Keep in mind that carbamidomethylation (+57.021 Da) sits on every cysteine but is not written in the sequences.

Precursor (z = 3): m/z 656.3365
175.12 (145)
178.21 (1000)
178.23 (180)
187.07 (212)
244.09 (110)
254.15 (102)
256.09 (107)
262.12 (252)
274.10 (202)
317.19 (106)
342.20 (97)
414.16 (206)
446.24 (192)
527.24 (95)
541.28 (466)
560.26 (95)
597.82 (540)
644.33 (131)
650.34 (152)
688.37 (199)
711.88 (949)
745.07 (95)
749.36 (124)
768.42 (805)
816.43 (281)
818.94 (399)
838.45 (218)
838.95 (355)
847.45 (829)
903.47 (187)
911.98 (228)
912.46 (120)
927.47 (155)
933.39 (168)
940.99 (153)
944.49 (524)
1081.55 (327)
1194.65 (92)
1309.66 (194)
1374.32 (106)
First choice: SGEGTLLDLHQQK(gg)EAAR (confident)
Mods: a diglycine remnant of ubiquitin on K13
Molecular formula: C81H135N27O30
Precursor error: +0.4 ppm
Explained intensity: 76%
Backbone bonds with an ion: 14 of 16
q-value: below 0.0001
Organism: Homo sapiens
Marked peaks: 175.12 = y1 | 187.07 = GE internal | 244.09 = GEG internal | 256.09 = b3-H2O | 274.10 = b3 | 317.19 = y3 | 342.20 = LLD internal | 414.16 = b5-H2O | 446.24 = y4 | 541.28 = y8 2+ | 597.82 = y9 2+ | 650.34 = prec-H2O 3+ | 688.37 = y5 | 711.88 = y11 2+ | 768.42 = y12 2+ | 816.43 = y6 | 818.94 = y13 2+ | 838.45 = y14-H2O 2+ | 838.95 = y14-NH3 2+ | 847.45 = y14 2+ | 903.47 = y15-NH3 2+ | 911.98 = y15 2+ | 927.47 = y7-NH3 | 944.49 = y7 | 1081.55 = y8 | 1194.65 = y9 | 1309.66 = y10

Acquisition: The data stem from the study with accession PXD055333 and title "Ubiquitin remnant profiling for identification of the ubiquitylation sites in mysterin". The sample analysed here came from Homo sapiens. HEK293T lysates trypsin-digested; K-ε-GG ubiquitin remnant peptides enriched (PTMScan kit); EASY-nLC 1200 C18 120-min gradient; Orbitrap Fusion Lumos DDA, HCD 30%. Recorded for this sample: strain: HEK293T; material: cells; genotype: mysterin RING finger and ATPase mutant (H4014N/K2426A/K2775A) overexpression; extract: K-ε-GG ubiquitin remnant peptide enrichment. Cleaved with trypsin. The fragmentation method was HCD, and the measurements were made on Orbitrap Fusion Lumos.